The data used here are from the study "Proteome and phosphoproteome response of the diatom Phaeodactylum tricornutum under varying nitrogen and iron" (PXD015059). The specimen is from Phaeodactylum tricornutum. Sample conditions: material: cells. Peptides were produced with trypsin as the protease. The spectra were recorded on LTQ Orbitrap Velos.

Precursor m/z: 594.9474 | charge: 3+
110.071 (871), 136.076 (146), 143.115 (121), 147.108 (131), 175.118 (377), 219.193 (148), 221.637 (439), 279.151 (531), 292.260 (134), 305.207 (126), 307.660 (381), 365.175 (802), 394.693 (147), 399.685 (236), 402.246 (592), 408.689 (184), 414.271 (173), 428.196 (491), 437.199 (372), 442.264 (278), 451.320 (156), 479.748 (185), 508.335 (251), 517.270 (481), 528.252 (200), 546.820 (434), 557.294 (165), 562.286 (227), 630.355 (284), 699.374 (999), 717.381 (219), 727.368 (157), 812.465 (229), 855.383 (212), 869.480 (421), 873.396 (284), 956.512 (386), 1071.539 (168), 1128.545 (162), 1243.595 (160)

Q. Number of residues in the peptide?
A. Number of residues: 13.

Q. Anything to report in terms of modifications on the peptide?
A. Yes. Modification(s): an iTRAQ 8-plex tag on the N-terminus and phosphorylation on S8.

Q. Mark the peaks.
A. 175.118: y1 +R | 402.246: y3 +NL | 517.270: y4 +D | 630.355: y5 +L | 442.264: b1 +[+304.2054]-H | 221.637: b1^2 | 557.294: b2 +D | 279.151: b2^2 | 307.660: b3^2 +G | 365.175: b4^2 +D | 408.689: b5^2 +S | 873.396: b6 +G | 437.199: b6^2 | 699.374: y6-H3PO4 | 812.465: y7-H3PO4 | 869.480: y8-H3PO4 | 956.512: y9-H3PO4 | 1071.539: y10-H3PO4 | 1128.545: y11-H3PO4 | 1243.595: y12-H3PO4 | 399.685: b5-H2O^2 | 855.383: b6-H2O | 428.196: b6-H2O^2 | 528.252: b8-H3PO4^2 | 414.271: a1 | 562.286: p-H3PO4^3 | 110.071: imm(H)

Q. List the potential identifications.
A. [+304.2054]-HDGDSGIS[+79.9663]LDNLR
Chance of being right: 99%

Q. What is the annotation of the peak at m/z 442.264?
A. The ion b1 accounts for m/z 442.264: the first residue (H), charge 1+.

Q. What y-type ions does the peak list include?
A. y1, y3, y4 and y5.

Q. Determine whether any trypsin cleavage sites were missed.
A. No, none.

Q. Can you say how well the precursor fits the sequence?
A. The calculated m/z equals 594.9490; accordingly, the error equals -2.7 ppm.